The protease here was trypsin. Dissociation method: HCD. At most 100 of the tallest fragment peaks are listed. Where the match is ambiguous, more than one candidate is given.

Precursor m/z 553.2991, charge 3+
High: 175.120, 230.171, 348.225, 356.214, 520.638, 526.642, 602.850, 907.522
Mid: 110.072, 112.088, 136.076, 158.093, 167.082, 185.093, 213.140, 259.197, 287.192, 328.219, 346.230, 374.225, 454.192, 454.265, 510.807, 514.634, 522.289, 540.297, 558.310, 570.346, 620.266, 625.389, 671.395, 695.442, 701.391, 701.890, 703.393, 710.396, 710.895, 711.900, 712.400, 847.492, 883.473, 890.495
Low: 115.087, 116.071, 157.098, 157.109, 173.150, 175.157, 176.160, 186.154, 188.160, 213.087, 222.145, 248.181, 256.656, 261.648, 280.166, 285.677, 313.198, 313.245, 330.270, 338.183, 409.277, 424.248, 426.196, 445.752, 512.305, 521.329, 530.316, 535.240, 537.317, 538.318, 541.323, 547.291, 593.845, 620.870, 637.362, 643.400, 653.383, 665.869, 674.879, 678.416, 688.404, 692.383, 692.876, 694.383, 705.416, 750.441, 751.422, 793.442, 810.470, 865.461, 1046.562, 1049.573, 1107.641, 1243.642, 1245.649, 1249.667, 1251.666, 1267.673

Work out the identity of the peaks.
175.120 -> y1 +R, 338.183 -> y2 +Y, 695.442 -> y3 +K(+229.16), 348.225 -> y3^2, 810.470 -> y4 +D, 907.522 -> y5 +P, 454.265 -> y5^2, 510.807 -> y6^2 +L, 1107.641 -> y7 +S, 602.850 -> y8^2 +P, 287.192 -> b1 +(+229.16)-G, 454.192 -> b2 +S(+79.97), 157.109 -> y1-18, 158.093 -> y1-17, 678.416 -> y3-17, 793.442 -> y4-17, 890.495 -> y5-17, 445.752 -> y5-17^2, 593.845 -> y8-18^2, 637.362 -> y9-98^2, 356.214 -> b2-98, 540.297 -> b4-98, 620.266 -> b4-18, 653.383 -> b5-98, 750.441 -> b6-98, 865.461 -> b7-98, 259.197 -> a1, 426.196 -> a2, 520.638 -> prec-98^3, 547.291 -> prec-18^3, 157.098 -> PS-28 internal, 167.082 -> PS-18 internal, 185.093 -> PS internal, 213.087 -> PD internal, 521.329 -> K(+229.16)Y internal, 570.346 -> PDK(+229.16) internal, 112.088 -> R-17 immonium, 136.076 -> Y immonium, 230.171 -> intact tag

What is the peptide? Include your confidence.
1) (+229.16)-GS(+79.97)PSLPDK(+229.16)YR (almost certain)

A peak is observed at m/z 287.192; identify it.
What appears at m/z 287.192 is b1, namely the first residue (G), charge 1+.

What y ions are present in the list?
y1, y2, y3, y4, y5, y6, y7 and y8.